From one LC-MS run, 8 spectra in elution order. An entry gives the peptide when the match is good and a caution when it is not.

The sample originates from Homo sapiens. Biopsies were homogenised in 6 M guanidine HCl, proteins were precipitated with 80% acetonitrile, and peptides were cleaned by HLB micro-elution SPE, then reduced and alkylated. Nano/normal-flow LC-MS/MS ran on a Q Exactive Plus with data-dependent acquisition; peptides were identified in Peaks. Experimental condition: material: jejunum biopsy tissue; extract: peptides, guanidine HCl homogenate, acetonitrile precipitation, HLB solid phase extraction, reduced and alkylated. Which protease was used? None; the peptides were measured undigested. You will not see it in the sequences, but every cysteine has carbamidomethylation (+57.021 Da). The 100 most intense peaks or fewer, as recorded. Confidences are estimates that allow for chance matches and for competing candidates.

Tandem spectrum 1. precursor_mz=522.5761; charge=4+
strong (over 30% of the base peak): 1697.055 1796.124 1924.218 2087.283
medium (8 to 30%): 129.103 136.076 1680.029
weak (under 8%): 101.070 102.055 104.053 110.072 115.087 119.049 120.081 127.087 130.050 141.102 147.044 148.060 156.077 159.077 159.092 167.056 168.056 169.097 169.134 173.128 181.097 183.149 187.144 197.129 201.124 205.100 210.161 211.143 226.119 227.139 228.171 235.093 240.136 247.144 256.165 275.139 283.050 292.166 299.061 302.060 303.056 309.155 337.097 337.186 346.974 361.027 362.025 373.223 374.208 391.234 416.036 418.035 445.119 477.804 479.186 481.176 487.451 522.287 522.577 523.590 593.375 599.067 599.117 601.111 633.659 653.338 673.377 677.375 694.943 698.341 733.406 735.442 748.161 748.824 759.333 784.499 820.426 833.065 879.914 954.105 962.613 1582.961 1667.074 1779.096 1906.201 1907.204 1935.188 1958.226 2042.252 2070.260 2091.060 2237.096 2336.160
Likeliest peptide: YKVPLIRKKSLRRTLSE
Estimated confidence: possible, 60%
Interpreted peaks: 102.055: imm(E), 130.050: y1-H2O, 136.076: imm(Y), 148.060: y1, 169.134: int. VP-CO, 173.128: int. SL-CO, 183.149: int. PL-CO, 197.129: int. VP, 201.124: int. SL, 211.143: int. PL, 228.171: int. KV, 235.093: y2, 275.139: b2-NH3, 292.166: b2, 373.223: b3-H2O, 374.208: b3-NH3, 391.234: b3, 522.577: prec 4+, 735.442: y12-NH3 2+, 954.105: y16-NH3 2+, 962.613: y16 2+, 1680.029: y14-NH3, 1697.055: y14, 1779.096: y15-NH3, 1796.124: y15, 1906.201: y16-H2O, 1907.204: y16-NH3, 1924.218: y16, 2087.283: prec

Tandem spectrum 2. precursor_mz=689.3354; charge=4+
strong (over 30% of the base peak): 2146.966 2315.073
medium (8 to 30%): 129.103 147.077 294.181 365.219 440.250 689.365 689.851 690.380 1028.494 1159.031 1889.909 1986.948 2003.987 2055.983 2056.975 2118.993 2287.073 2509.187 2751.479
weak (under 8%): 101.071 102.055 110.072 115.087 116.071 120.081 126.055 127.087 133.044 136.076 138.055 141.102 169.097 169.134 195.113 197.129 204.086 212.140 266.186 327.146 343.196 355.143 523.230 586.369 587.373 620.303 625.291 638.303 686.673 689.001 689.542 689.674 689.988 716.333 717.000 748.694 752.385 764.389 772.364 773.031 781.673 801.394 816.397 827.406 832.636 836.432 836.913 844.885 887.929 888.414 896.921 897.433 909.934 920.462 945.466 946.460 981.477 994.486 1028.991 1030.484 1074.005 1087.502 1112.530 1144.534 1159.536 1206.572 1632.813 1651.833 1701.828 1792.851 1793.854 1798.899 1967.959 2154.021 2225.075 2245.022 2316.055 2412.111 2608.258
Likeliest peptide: KVDKTVERKCCVECPPCPAPPVAG
Estimated confidence: confident, 99%
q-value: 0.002; Protein: Immunoglobulin heavy constant gamma 2 (IGHG2, P01859)
Interpreted peaks: 102.055: imm(E), 133.044: imm(C(cam)), 141.102: int. PA-CO, 147.077: y2, 169.097: int. PA, 169.134: int. PV-CO, 195.113: int. PP, 197.129: int. PV, 294.181: int. PPV, 343.196: b3, 355.143: int. CPP, 365.219: int. APPV, 440.250: y5, 523.230: int. PPCPA, 716.333: b17 3+, 748.694: b18 3+, 752.385: b12 2+, 772.364: b19 3+, 887.929: b14-H2O 2+, 888.414: b14-NH3 2+, 896.921: b14 2+, 945.466: b15 2+, 1074.005: b17 2+, 1206.572: b20 2+, 1632.813: b13, 1792.851: b14, 1793.854: b14 M+1, 1889.909: b15, 1986.948: b16, 2118.993: a17, 2146.966: b17, 2287.073: a19, 2315.073: b19, 2412.111: b20, 2509.187: b21, 2608.258: b22

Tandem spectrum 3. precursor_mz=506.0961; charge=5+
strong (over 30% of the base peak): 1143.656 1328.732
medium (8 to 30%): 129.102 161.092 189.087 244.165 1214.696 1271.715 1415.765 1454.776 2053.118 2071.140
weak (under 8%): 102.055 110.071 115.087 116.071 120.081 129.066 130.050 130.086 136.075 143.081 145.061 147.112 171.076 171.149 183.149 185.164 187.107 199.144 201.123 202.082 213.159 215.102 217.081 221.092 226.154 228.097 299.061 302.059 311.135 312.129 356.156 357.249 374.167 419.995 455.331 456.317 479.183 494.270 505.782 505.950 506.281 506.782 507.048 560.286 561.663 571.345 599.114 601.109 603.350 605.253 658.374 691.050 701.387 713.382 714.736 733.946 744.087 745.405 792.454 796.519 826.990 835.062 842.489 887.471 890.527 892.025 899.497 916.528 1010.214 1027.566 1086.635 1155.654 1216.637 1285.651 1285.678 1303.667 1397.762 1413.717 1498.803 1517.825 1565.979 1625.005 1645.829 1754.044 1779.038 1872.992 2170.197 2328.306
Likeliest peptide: VVVKKIETRDGKLVSESSDVLPK
Estimated confidence: probable, 90%
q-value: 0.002; Protein: Keratin, type II cytoskeletal 8 (KRT8, P05787)
Interpreted peaks: 102.055: imm(E), 129.102: y1-H2O, 130.086: y1-NH3, 147.112: y1, 171.149: a2, 199.144: b2, 226.154: y2-H2O, 244.165: y2, 357.249: y3, 455.331: int. VVKK, 456.317: y4, 571.345: y5, 658.374: y6, 691.050: b19 3+, 745.405: y7, 796.519: b7, 1027.566: b19-NH3 2+, 1155.654: y21-H2O 2+, 1565.979: b14, 2053.118: b19-H2O, 2071.140: b19, 2170.197: b20, 2328.306: y21

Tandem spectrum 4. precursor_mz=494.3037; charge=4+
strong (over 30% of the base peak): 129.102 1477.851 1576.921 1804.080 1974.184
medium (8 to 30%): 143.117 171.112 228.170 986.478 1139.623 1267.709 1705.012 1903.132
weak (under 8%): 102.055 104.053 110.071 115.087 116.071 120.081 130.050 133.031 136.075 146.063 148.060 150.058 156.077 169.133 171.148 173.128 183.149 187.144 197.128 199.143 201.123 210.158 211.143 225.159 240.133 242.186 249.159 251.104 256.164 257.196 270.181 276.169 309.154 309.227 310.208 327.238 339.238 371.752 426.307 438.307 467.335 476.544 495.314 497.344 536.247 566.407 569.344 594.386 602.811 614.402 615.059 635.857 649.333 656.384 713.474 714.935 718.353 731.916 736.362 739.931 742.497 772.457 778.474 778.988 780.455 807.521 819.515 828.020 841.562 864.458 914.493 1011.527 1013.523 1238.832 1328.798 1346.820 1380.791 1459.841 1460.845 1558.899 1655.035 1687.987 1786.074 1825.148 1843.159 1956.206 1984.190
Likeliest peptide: AVVKVPLKKFKSIRETM
Estimated confidence: confident, 99%
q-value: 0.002; Protein: Gastricsin (PGC, P20142)
Interpreted peaks: 102.055: imm(E), 104.053: imm(M), 120.081: imm(F), 143.117: a2, 150.058: y1, 169.133: int. VP-CO, 171.112: b2, 171.148: int. VV-CO, 173.128: int. SI-CO, 183.149: int. PL-CO, 197.128: int. VP, 199.143: int. VV, 201.123: int. SI, 211.143: int. PL, 228.170: int. VK, 242.186: a3, 251.104: y2, 257.196: int. KK, 270.181: b3, 276.169: int. KF, 327.238: int. VVK, 339.238: int. PLK, 426.307: int. VVKV, 438.307: int. KVPL, 467.335: int. PLKK, 476.544: y16 4+, 497.344: b5, 536.247: y4, 614.402: int. PLKKF, 649.333: y5, 718.353: y6-H2O, 736.362: y6, 742.497: int. PLKKFK, 780.455: y13-NH3 2+, 864.458: y7, 1011.527: y8, 1139.623: y9, 1238.832: b11, 1267.709: y10, 1380.791: y11, 1459.841: y12-H2O, 1460.845: y12-H2O M+1, 1477.851: y12, 1558.899: y13-H2O, 1576.921: y13, 1687.987: y14-NH3, 1705.012: y14, 1786.074: y15-H2O, 1804.080: y15, 1825.148: b16, 1903.132: y16, 1974.184: prec

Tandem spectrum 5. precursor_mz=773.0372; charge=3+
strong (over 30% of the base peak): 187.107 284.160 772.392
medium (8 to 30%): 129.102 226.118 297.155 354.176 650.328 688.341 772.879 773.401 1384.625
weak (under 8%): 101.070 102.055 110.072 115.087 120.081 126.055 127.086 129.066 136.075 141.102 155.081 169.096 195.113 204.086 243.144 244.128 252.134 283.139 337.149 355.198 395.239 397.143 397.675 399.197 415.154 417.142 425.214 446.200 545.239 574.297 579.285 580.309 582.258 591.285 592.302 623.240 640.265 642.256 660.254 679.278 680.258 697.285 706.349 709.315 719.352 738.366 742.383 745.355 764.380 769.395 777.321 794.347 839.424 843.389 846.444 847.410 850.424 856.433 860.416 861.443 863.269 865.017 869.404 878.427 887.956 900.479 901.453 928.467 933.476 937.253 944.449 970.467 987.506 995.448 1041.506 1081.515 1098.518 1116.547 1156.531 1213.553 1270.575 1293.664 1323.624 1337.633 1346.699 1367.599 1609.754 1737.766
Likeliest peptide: EGNNPQGPPPPAGGNPQQPQAPPA
Estimated confidence: confident, 99%
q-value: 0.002
Interpreted peaks: 101.070: imm(Q), 102.055: a1, 127.086: int. GP-CO, 129.066: int. AG, 155.081: int. GP, 169.096: y2-H2O, 187.107: y2, 195.113: int. PP, 226.118: int. PQ, 252.134: int. GPP, 283.139: int. PQG, 284.160: y3, 297.155: int. PQA, 354.176: int. PQQ, 355.198: y4, 397.143: b4-H2O, 415.154: b4, 425.214: int. QPQA, 574.297: int. PQGPPP, 579.285: int. PQQPQ, 580.309: y6, 623.240: b6-NH3, 640.265: b6, 650.328: int. PQQPQA, 679.278: b7-H2O, 680.258: b7-NH3, 697.285: b7, 777.321: b8-NH3, 794.347: b8, 933.476: y9, 1156.531: b12, 1213.553: b13, 1270.575: b14, 1367.599: b15-NH3, 1384.625: b15, 1609.754: b17, 1737.766: b18

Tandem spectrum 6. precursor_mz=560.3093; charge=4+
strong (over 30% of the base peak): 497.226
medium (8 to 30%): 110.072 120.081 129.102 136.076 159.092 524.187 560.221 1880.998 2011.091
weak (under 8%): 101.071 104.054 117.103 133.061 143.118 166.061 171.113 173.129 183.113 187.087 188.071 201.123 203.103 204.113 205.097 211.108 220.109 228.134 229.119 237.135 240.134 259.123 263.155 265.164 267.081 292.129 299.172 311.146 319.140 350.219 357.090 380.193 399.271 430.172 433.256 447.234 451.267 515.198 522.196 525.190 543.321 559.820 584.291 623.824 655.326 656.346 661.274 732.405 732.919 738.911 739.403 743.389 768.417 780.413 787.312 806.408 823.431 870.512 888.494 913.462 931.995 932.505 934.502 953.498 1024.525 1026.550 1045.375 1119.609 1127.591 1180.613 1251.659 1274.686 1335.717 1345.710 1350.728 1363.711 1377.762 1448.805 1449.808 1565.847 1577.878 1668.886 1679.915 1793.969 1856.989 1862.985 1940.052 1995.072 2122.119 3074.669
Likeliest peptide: VQAAYQKVVAGVANALAHKYH
Estimated confidence: confident, 99%
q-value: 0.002; Protein: Hemoglobin subunit beta (HBB, P68871)
Interpreted peaks: 101.071: imm(Q), 110.072: imm(H), 136.076: imm(Y), 211.108: b2-NH3, 228.134: b2, 299.172: b3, 319.140: y2, 447.234: y3, 584.291: y4, 655.326: y5, 768.417: y6, 888.494: b8, 953.498: y8, 1024.525: y9, 1119.609: prec 2+, 1180.613: y11, 1251.659: y12, 1350.728: y13, 1577.878: y15, 1940.052: y18, 2011.091: y19, 2122.119: y20-NH3

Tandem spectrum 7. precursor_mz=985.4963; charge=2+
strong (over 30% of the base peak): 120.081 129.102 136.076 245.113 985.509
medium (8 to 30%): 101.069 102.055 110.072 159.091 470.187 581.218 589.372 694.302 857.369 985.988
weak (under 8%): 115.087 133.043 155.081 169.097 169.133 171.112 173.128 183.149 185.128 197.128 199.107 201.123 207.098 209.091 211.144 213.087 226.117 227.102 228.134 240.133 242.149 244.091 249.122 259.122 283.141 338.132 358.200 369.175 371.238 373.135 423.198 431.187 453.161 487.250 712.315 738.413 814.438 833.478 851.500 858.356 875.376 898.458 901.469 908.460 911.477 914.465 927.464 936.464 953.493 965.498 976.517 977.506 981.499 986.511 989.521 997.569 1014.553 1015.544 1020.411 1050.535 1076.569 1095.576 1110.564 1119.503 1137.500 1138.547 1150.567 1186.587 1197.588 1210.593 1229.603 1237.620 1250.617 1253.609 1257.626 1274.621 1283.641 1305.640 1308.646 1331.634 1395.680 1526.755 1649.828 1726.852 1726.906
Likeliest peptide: EPEDQLYYVKFLSLPE
Estimated confidence: probable, 90%
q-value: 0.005; Protein: Probable serine carboxypeptidase CPVL (CPVL, Q9H3G5)
Interpreted peaks: 102.055: a1, 120.081: imm(F), 136.076: imm(Y), 173.128: int. LS-CO, 183.149: int. LP-CO, 199.107: a2, 201.123: int. LS, 209.091: b2-H2O, 211.144: int. LP, 227.102: b2, 242.149: int. QL, 244.091: int. DQ, 245.113: y2, 338.132: b3-H2O, 358.200: y3, 373.135: int. EDQ, 453.161: b4-H2O, 470.187: int. PEDQ, 581.218: b5-H2O, 694.302: b6-H2O, 712.315: b6, 833.478: y7, 857.369: b7-H2O, 858.356: b7-NH3, 875.376: b7, 1020.411: b8-H2O, 1119.503: b9-H2O, 1137.500: b9, 1726.852: y14-NH3

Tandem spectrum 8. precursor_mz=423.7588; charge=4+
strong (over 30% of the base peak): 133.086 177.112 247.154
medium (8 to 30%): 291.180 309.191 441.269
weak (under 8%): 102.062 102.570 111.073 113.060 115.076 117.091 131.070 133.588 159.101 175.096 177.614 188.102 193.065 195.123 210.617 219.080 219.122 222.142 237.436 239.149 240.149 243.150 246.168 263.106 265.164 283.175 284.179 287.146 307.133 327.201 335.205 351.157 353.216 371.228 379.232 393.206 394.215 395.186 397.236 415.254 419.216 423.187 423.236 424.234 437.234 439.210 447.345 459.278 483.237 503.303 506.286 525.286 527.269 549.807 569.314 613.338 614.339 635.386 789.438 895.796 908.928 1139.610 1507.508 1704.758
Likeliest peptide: unknown